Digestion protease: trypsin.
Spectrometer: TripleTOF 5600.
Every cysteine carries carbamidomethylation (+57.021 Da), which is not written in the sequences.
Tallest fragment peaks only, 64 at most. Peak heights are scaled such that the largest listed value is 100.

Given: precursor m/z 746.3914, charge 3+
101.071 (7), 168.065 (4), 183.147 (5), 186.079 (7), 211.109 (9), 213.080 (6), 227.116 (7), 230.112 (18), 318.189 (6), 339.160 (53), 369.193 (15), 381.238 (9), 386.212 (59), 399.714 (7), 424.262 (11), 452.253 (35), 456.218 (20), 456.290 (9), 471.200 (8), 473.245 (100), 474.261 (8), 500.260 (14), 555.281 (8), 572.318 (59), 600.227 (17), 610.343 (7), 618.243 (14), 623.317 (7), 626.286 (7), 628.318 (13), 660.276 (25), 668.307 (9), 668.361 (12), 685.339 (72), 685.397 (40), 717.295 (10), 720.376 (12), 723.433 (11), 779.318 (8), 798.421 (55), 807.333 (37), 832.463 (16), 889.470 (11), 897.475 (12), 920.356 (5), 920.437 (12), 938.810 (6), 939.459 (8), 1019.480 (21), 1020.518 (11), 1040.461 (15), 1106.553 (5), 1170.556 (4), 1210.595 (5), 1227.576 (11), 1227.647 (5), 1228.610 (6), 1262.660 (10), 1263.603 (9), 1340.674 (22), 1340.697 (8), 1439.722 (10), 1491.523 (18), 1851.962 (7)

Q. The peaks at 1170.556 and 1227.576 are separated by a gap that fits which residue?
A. The peaks are 57.020 apart, matching glycine (G) with residue mass 57.021.

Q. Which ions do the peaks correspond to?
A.
386.212,y4
500.260,y5
628.318,y6
685.339,y7
798.421,y8
399.714,y8 2+
897.475,y9
618.243,b5
717.295,b6
1170.556,b10
1227.576,b11
1340.674,b12
1439.722,b13
720.376,b13 2+
1851.962,b17
369.193,y4-NH3
668.307,y7-NH3
600.227,b5-H2O
1040.461,b9-NH3
101.071,imm. Q

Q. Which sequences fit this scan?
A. [Gln->pyro-Glu]-QFETEVDKPLGLVLGQNPGGR
Chance of being right: 0.99

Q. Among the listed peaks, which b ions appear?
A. b5, b6, b10, b11, b12, b13 and b17.

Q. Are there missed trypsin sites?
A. It has none.

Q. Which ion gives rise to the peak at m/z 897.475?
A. The m/z 897.475 peak is y9, meaning the last 9 residues (VLGQNPGGR), charge 1+.